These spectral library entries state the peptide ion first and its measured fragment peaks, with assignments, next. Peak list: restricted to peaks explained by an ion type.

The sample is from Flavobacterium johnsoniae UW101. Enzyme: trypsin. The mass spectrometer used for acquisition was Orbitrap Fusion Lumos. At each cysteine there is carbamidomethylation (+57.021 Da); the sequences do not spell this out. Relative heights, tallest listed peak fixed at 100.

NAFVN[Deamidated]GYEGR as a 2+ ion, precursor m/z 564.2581
112.0865:3 = R-NH3 immonium
120.0803:56 = F immonium
136.0753:8 = Y immonium
158.0920:39 = a2+
175.1185:14 = y1+
186.0869:27 = b2+
219.1486:12 = internal FV-CO
232.1400:10 = y2+
247.1441:3 = internal FV
315.1444:6 = b3-H2O+
316.1286:7 = b3-NH3+
333.1551:47 = b3+
581.2662:48 = y5+
678.2830:5 = y6-H2O+
679.2693:8 = y6-NH3+
696.2922:100 = y6+
777.3480:3 = y7-H2O+
778.3348:4 = y7-NH3+
795.3597:68 = y7+
942.4269:37 = y8+
Estimated probability: 99%